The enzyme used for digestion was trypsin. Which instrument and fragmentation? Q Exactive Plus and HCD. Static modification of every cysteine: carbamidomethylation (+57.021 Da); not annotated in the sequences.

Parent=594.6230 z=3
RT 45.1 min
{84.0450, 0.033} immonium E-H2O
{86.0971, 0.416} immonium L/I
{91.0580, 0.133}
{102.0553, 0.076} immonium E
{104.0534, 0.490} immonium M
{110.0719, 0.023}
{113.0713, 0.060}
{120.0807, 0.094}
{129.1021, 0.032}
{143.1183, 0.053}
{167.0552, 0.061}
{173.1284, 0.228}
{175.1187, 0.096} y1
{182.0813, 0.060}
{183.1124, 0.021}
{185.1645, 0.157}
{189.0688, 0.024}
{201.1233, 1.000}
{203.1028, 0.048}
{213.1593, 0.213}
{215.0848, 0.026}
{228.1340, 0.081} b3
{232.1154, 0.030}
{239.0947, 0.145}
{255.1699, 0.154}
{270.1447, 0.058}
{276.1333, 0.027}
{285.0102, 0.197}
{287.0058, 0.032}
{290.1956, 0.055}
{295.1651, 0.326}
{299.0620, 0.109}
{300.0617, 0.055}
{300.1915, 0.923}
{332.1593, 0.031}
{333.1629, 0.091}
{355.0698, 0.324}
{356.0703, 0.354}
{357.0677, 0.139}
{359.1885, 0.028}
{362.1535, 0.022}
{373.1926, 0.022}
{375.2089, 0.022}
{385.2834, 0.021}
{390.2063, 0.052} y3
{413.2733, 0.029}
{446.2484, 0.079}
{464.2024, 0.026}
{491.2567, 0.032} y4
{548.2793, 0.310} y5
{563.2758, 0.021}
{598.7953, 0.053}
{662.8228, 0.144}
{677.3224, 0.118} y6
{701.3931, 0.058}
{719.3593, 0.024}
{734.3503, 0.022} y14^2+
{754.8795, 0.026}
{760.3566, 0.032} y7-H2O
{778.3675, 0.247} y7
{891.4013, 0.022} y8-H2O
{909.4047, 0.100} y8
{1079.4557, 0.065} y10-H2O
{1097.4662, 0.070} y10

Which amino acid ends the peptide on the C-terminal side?
Arginine (R)

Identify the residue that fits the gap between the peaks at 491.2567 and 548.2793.
The separation is 57.0226, consistent with glycine (G) at residue mass 57.0215.

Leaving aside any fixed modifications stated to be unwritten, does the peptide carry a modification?
No, none to report.

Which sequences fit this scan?
AGVSSLAVGMMTEGTTNR (prob. 99%)